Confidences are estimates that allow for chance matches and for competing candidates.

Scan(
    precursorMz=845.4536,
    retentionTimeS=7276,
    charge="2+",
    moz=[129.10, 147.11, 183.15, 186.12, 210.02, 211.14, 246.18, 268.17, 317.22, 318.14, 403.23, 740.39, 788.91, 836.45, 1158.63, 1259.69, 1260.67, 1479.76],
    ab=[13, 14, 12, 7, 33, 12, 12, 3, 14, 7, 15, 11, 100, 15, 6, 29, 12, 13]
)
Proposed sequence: LPGYTEDEKINIAVK
Estimated confidence: 0.99
Modifications: none
Elemental formula: C76H124N18O25
Share of listed intensity explained: 80%
Cleavages seen: 8 of 14
Protein: Lon protease (lon-II, Q88KI8)
Residues: 486-500
Residues the ladder does not order: E6-I12
Fragment ions: 147.11 [y1], 246.18 [y2], 317.22 [y3], 1158.63 [y10], 1259.69 [y11], 1479.76 [y13], 740.39 [y13(2+)], 788.91 [y14(2+)], 211.14 [b2], 268.17 [b3], 129.10 [y1-18], 183.15 [a2], 836.45 [parent-18(2+)], 318.14 [internal PGY]

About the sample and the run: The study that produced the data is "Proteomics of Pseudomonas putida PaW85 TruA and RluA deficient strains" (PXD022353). Sample: Pseudomonas putida KT2440. Conditions of this sample: strain: PaW85 (KT2440 isogenic); material: whole cells; genotype: rluA deletion; medium: M9 glucose + casamino acids; time: mid-log phase. Digestion protease: trypsin. Measured on LTQ Orbitrap XL.